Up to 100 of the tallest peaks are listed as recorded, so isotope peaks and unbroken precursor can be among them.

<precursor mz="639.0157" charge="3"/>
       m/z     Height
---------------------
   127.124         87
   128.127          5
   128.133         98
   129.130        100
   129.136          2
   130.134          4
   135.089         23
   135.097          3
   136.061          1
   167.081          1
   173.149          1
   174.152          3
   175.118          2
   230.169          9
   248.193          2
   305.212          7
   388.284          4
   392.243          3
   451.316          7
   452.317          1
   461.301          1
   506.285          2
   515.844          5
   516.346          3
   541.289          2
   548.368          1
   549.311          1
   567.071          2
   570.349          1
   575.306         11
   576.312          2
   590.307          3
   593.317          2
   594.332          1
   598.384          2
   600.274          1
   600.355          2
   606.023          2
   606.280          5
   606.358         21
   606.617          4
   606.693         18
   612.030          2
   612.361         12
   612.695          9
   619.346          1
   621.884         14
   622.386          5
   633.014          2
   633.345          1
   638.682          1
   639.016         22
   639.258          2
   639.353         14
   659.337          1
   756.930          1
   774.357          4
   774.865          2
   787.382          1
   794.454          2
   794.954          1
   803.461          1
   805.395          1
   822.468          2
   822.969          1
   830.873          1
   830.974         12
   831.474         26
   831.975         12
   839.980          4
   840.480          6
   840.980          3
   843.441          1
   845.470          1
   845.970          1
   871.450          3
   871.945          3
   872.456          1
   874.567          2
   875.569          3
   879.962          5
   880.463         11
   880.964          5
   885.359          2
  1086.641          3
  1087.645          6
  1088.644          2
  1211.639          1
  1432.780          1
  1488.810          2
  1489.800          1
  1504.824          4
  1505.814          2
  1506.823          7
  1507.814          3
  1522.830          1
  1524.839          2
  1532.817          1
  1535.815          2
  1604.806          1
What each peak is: tag reporter at 129.130; tag reporter at 128.133; tag reporter at 127.124; p³⁺ at 639.016; p-H3PO4³⁺ at 606.358; p-H3PO4³⁺ M+1 at 606.693; p³⁺ M+1 at 639.353; y5²⁺ at 621.884; b3-H3PO4 at 575.306; y1 at 451.316; intact tag at 305.212; y3²⁺ at 515.844; tag reporter at 128.127; y5²⁺ M+1 at 622.386; tag reporter at 130.134; y3²⁺ M+1 at 516.346; b1 at 392.243; tag reporter at 129.136; b3-H3PO4 M+1 at 576.312; y2 at 598.384; p-H2O³⁺ at 633.014; b5 at 885.359; b2 at 506.285; b5-H3PO4 at 787.382; y1 M+1 at 452.317; p-H2O³⁺ M+1 at 633.345; b6²⁺ at 659.337
Potential peptides:
1. (+304.21)-SNS(+79.97)PDK(+304.21)FK(+304.21) 99%
Mods: a TMTpro tag on the N-terminus, phosphorylation on S3, a TMTpro tag on K6 and a TMTpro tag on K8 | Monoisotopic mass: 1914.0434 Da | Intensity explained: 63% | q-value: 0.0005

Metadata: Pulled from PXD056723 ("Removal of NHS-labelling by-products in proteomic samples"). The study covers Homo sapiens and Bos taurus. Tryptic digests labelled with TMTpro, quenched/treated with Tris, hydroxylamine or methylamine (or methanol, ammonium hydroxide for protein mix, 3 h); channels pooled and phosphopeptides enriched with magnetic Zr IMAC beads; LC-MS/MS on Orbitrap Ascend. Experimental condition: strain: Expi293; material: cell line tryptic peptides; treatment: pooled quench conditions; extract: phosphopeptide enriched (Zr IMAC); pooled channels: Tris, hydroxylamine, methylamine quench. The digestion used trypsin. Fragmentation by HCD; spectra measured on Orbitrap Ascend.